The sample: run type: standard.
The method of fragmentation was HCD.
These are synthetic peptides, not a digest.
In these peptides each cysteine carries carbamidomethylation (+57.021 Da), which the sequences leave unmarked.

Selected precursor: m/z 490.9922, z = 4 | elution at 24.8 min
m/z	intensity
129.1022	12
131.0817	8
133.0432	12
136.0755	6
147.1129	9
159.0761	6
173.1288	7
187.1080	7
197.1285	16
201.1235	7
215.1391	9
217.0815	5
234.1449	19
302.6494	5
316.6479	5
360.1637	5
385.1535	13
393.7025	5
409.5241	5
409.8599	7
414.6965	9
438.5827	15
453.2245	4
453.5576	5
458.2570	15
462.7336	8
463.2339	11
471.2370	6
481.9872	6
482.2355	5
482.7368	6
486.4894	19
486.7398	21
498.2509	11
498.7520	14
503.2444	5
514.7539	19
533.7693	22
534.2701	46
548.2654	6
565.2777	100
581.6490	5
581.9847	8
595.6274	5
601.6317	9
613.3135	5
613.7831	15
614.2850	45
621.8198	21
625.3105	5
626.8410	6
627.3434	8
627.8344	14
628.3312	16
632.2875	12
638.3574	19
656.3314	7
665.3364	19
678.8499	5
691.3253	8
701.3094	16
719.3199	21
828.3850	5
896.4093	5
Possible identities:
* SAKSEESLTSLHAVDGDSK: almost certain
Modified residues: none; Theoretical neutral mass: 1959.9385 Da; Error: +0.6 ppm; Matched intensity: 52%; Measured neutral mass: 1959.940 Da
Peak labels: y11++ 565.2777; precursor-NH3++++ 486.7398; y12++ 621.8198; b7 719.3199; y2 234.1449; precursor-H2O++++ 486.4894; y13++ 665.3364; y10++ 514.7539; b7-H2O 701.3094; int LT-H2O 197.1285; y1-H2O 129.1022; b6 632.2875; y8++ 414.6965; y1 147.1129; y17+++ 601.6317; int LT 215.1391; y7 691.3253; a2 131.0817; int SL 201.1235; int SL-CO 173.1288; y13-H2O++ 656.3314; b2 159.0761; y9++ 471.2370; b5 503.2444; y8 828.3850; b6++ 316.6479; int SE 217.0815; b7++ 360.1637; y18+++ 625.3105